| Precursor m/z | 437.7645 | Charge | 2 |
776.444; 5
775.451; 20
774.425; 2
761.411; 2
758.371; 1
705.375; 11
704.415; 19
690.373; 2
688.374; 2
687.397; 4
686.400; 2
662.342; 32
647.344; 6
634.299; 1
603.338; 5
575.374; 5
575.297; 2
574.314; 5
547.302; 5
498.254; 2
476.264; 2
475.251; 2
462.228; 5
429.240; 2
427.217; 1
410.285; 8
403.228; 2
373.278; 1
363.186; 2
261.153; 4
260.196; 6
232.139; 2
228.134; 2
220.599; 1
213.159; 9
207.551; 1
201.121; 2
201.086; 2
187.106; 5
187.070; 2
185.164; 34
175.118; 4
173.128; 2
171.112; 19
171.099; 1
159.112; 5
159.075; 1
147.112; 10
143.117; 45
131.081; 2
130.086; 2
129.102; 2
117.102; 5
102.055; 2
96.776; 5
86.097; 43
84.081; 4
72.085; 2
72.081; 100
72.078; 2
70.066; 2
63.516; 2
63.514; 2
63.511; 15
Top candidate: VAETTLIK
Certainty: 0.99
Next best: none close
Modifications: none; Theoretical neutral mass: 873.5171 Da; Bond coverage: 6 of 7; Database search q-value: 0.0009; Precursor neutral mass: 873.514 Da
Fragment annotation: 72.081 = immonium V, 84.081 = immonium K-17, 86.097 = immonium L/I, 102.055 = immonium E, 129.102 = y1-18, 130.086 = y1-17, 143.117 = a2, 147.112 = y1, 171.112 = b2, 201.086 = int AE, 260.196 = y2, 373.278 = y3, 575.374 = y5, 686.400 = y6-18, 687.397 = y6-17, 704.415 = y6, 775.451 = y7

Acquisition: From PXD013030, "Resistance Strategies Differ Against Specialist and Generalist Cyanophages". Recorded for this sample: organism: Synechococcus; treatment: cyanophage infection. The protease here was trypsin. Fragmentation by HCD; spectra measured on Q Exactive.